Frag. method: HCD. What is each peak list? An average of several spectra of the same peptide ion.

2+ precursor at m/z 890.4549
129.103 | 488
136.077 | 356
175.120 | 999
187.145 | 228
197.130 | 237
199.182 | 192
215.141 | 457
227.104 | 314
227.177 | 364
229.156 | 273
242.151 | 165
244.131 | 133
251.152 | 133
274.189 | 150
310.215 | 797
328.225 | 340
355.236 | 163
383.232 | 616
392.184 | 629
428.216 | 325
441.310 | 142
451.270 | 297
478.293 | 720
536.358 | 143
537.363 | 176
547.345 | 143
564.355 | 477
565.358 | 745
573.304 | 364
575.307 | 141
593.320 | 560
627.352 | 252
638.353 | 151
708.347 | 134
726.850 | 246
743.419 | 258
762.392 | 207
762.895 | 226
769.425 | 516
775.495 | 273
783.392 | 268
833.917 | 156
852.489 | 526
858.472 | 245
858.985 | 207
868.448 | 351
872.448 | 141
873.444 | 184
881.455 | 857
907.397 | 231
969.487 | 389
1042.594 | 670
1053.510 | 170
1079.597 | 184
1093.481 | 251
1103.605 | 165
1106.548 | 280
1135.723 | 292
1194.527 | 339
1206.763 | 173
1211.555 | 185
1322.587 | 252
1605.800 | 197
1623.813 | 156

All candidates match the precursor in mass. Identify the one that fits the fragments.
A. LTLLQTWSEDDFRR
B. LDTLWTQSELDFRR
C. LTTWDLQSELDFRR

Option: A; peptide: LTLLQTWSEDDFRR. The matched b and y ions number 12 for A, 5 for B and 7 for C.

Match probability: 99%
Annotation:
175.120	y1
881.455	precursor-H2O++
310.215	b3-H2O
478.293	y3
593.320	y4
215.141	b2
328.225	b3
1194.527	y9-NH3
783.392	y12++
1322.587	y10-NH3
1093.481	y8-NH3
726.850	y11++
197.130	b2-H2O
907.397	y7-NH3
187.145	a2
1605.800	b13
1211.555	y9
355.236	int LLQ
833.917	y13++
441.310	b4
575.307	y4-H2O
708.347	y5